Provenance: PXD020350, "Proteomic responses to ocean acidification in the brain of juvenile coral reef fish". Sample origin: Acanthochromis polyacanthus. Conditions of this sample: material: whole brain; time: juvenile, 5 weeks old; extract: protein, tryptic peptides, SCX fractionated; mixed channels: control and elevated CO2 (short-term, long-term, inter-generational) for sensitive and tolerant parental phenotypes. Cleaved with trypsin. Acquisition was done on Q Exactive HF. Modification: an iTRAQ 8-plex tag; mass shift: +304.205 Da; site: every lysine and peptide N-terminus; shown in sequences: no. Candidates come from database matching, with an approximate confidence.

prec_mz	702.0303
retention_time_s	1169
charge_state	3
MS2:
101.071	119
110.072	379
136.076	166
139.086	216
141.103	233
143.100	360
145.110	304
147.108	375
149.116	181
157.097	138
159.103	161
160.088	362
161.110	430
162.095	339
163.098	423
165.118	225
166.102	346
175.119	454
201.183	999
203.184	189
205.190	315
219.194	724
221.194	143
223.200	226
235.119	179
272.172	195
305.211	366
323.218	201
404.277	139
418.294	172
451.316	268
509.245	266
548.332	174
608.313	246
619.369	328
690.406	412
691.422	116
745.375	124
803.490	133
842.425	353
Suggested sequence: GSVAAITDDQPHVGNYR (near certain)
PTMs: only the fixed ones
Molecular formula: C83[13C]7H142N27[15N]O30
Calculated monoisotopic mass: 2103.0652 Da
Precursor mass error: +1.8 ppm
Cleavages seen: 9 of 16
Residues whose order the peaks leave open: G1-V3, T7-Q10, G14-Y16
Identified fragments:
- 101.071: immonium Q
- 110.072: immonium H
- 136.076: immonium Y
- 175.119: y1
- 305.211: whole tag
- 509.245: y4
- 548.332: b3
- 608.313: y5
- 619.369: b4
- 690.406: b5
- 745.375: y6
- 803.490: b6
- 842.425: y7